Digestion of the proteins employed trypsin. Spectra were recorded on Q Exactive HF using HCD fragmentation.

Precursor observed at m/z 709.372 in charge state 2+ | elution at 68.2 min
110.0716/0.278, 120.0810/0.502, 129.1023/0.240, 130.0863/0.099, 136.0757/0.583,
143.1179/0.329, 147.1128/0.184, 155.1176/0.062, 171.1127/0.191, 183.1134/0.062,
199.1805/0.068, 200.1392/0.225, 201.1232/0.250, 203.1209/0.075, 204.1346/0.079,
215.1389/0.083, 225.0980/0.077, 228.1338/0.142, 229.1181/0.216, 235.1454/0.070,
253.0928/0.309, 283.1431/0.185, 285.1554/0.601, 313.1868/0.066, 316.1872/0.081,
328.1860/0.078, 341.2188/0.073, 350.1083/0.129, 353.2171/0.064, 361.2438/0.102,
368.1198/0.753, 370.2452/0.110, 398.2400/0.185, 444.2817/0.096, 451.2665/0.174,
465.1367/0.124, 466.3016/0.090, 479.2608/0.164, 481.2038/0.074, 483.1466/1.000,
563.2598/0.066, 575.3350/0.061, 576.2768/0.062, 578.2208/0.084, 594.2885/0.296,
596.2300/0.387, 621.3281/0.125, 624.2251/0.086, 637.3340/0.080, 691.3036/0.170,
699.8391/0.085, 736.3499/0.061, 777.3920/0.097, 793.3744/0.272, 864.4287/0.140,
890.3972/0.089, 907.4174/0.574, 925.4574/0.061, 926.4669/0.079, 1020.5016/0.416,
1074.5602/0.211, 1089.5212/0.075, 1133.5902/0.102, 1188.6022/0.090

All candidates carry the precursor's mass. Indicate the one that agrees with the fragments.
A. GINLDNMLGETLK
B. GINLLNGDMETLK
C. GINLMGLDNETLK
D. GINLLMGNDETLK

B (GINLLNGDMETLK). In terms of matched b and y ions, the counts are 7 for A, 11 for B, 7 for C and 8 for D.

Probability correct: 99%
Interpreted peaks: 147.1128 = y(1); 361.2438 = y(3); 621.3281 = y(5); 736.3499 = y(6); 793.3744 = y(7); 907.4174 = y(8); 1020.5016 = y(9); 1133.5902 = y(10); 171.1127 = b(2); 285.1554 = b(3); 398.2400 = b(4); 129.1023 = y(1)-H2O; 130.0863 = y(1)-NH3; 890.3972 = y(8)-NH3; 143.1179 = a(2); 370.2452 = a(4); 341.2188 = internal-INL
Likely interfering peptide: VMNPLSSDLGVMR (2+), giving 575.3350 = y(5); 777.3920 = y(7); 864.4287 = y(8); 1074.5602 = y(10); 1188.6022 = y(11)